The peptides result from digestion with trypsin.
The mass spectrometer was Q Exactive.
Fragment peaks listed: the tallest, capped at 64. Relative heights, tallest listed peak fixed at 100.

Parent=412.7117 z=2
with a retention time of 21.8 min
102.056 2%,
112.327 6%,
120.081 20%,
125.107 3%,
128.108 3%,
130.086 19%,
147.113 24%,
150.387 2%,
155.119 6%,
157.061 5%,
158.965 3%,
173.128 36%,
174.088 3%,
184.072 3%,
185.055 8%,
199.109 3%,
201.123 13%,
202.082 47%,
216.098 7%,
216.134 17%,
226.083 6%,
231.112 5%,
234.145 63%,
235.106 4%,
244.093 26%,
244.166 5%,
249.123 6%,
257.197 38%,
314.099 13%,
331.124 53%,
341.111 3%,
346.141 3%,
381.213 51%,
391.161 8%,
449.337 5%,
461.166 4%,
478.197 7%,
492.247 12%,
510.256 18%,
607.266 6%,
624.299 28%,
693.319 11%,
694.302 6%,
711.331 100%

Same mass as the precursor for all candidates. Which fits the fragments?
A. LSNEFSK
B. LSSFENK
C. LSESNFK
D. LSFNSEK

Option A.

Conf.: 99%
Marked peaks: 147.113: y1 | 234.145: y2 | 381.213: y3 | 510.256: y4 | 624.299: y5 | 711.331: y6 | 201.123: b2 | 130.086: y1-17 | 216.134: y2-18 | 492.247: y4-18 | 607.266: y5-17 | 693.319: y6-18 | 694.302: y6-17 | 173.128: a2 | 174.088: int(SN-28) | 184.072: int(SN-18) | 202.082: int(SN) | 216.098: int(NE-28) | 226.083: int(NE-18) | 235.106: int(FS) | 244.093: int(NE) | 331.124: int(SNE) | 391.161: int(NEF) | 478.197: int(SNEF) | 102.056: E immonium | 120.081: F immonium